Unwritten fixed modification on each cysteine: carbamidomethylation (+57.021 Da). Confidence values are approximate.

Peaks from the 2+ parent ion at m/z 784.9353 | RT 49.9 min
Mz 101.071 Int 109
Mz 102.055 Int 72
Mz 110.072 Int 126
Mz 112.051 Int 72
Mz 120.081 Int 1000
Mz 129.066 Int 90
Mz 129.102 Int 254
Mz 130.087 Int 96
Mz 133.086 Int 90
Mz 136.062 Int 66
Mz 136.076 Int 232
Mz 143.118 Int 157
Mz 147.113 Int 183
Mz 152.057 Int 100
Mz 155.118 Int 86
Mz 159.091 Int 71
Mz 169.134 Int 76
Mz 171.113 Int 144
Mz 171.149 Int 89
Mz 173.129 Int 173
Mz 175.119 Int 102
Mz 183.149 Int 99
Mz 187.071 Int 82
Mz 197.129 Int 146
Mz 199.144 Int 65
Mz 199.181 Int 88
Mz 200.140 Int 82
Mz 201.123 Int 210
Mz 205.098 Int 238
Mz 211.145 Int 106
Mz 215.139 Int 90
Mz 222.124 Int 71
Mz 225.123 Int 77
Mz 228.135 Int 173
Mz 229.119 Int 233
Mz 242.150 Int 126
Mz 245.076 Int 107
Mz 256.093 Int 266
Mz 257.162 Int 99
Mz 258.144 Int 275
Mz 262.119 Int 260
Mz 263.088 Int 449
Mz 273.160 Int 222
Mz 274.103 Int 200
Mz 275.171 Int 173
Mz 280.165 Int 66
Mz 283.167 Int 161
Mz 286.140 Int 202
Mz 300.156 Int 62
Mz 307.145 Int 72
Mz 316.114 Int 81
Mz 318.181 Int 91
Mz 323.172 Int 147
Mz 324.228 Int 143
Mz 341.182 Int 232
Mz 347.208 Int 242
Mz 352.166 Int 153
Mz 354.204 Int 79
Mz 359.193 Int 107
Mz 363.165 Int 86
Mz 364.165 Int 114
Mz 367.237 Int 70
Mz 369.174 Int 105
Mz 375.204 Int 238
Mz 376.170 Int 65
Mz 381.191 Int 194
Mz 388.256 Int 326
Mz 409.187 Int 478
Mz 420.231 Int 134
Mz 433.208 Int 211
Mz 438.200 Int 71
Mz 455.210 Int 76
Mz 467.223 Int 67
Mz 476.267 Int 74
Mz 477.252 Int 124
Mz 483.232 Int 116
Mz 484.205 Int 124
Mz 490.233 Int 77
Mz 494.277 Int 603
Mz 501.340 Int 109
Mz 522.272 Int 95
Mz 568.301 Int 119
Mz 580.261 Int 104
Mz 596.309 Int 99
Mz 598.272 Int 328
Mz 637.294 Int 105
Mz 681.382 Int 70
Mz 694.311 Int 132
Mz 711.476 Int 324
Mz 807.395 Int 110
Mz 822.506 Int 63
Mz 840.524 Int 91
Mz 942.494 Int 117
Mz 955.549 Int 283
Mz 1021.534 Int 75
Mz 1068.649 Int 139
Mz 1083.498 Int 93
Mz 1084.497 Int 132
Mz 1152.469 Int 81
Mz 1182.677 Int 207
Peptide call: EGSINLDEPLIIQK, probability 90%
Calculated monoisotopic mass: 1567.8457 Da | Precursor mass error: +6.6 ppm | Explained intensity: 24% | Organism: Saccharomyces cerevisiae
Fragment annotation: 147.11 y1; 275.17 y2; 388.26 y3; 501.34 y4; 711.48 y6; 840.52 y7; 955.55 y8; 1182.68 y10; 187.07 b2; 274.10 b3; 129.10 y1-H2O; 130.09 y1-NH3; 257.16 y2-H2O; 258.14 y2-NH3; 822.51 y7-H2O; 256.09 b3-H2O; 369.17 b4-H2O; 484.21 b5-NH3; 596.31 b6-H2O; 102.06 a1; 324.23 int. PLI; 101.07 Imm-Q

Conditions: The material is from Saccharomyces cerevisiae. Protein cleavage by trypsin. Peptides were fragmented with HCD and the spectra were recorded on Q Exactive HF.